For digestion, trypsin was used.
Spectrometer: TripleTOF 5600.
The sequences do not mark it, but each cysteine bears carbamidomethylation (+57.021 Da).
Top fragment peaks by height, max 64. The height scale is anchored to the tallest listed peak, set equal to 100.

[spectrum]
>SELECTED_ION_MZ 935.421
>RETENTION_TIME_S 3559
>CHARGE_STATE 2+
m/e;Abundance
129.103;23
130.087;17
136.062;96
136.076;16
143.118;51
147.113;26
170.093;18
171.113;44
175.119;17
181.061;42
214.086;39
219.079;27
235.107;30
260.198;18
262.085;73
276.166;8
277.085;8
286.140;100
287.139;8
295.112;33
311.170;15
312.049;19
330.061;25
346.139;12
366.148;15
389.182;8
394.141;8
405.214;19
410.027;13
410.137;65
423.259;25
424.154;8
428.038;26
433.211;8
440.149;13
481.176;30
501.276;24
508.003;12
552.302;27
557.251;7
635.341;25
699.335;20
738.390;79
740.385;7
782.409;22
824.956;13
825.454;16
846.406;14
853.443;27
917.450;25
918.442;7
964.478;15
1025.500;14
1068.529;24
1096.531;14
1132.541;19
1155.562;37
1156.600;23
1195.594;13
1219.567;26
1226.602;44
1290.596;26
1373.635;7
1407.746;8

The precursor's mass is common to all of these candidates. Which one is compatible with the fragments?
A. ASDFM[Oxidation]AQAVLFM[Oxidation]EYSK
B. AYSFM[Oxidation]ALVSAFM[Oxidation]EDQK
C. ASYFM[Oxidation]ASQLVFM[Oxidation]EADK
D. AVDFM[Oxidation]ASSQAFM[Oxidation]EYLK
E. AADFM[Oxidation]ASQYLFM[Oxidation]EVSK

Answer: D (AVDFM[Oxidation]ASSQAFM[Oxidation]EYLK). The counts of b and y ions that match are 1 for A, 2 for B, 2 for C, 13 for D and 1 for E.

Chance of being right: 99%
Peak labels:
y1-H2O 129.103
y1-NH3 130.087
imm(Y) 136.076
a2 143.118
y1 147.113
b2 171.113
y2 260.198
b3 286.140
internal-FM[Oxidation]A 366.148
a4 405.214
internal-DFM[Oxidation] 410.137
y3 423.259
internal-FM[Oxidation]E 424.154
b4 433.211
internal-M[Oxidation]EY 440.149
internal-DFM[Oxidation]A 481.176
y4 552.302
y5-CH4SO 635.341
y5 699.335
y6-CH4SO 782.409
y6 846.406
y7-CH4SO 853.443
y7 917.450
y9-CH4SO 1068.529
y9 1132.541
y10-CH4SO 1155.562
y10 1219.567
y11-CH4SO 1226.602
y11 1290.596
y12-CH4SO 1373.635